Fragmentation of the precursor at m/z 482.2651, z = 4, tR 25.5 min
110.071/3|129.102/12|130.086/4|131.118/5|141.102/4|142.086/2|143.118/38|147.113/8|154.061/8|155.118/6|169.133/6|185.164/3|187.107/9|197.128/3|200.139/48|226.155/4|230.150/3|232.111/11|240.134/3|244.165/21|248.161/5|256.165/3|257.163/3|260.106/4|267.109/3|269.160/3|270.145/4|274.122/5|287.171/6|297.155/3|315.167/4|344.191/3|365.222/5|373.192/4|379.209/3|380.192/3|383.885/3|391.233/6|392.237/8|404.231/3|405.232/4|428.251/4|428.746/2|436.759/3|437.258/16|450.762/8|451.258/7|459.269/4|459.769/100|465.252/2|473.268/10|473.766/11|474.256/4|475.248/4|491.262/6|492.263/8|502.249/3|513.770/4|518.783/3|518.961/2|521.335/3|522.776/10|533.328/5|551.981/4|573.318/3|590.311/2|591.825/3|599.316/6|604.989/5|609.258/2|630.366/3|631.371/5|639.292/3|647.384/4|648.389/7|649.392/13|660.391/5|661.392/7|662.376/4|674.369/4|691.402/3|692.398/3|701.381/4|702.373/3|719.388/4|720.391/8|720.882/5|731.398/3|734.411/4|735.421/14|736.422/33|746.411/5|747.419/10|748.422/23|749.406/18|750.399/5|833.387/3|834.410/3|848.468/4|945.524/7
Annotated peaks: immonium H at 110.071 | y1-H2O at 129.102 | y1-NH3 at 130.086 | y1 at 147.113 | y2-H2O at 230.150 | y2 at 248.161 | b2 at 274.122 | b3 at 373.192 | y8++ at 473.268 | y8++ isotope at 473.766 | b8++ at 491.262 | y4 at 533.328 | y15+++ at 604.989 | y5 at 662.376 | y12++ at 720.882 | y6-H2O at 731.398 | y6 at 749.406 | y7 at 848.468 | y8 at 945.524
Proposed sequence: LC[Carbamidomethyl]VLHEKTPVSEK[Carboxymethyl]VTK, 0.35; else anything else, 0.65
Observed mass: 1925.031 Da

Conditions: The biological material was derived from Mus musculus. The sample: material: keratinocytes; genotype: Cre-inducible TurboID-MAP3K1 transgenic. Protease used: trypsin. Tandem mass spectra were obtained on Orbitrap Eclipse by means of HCD fragmentation.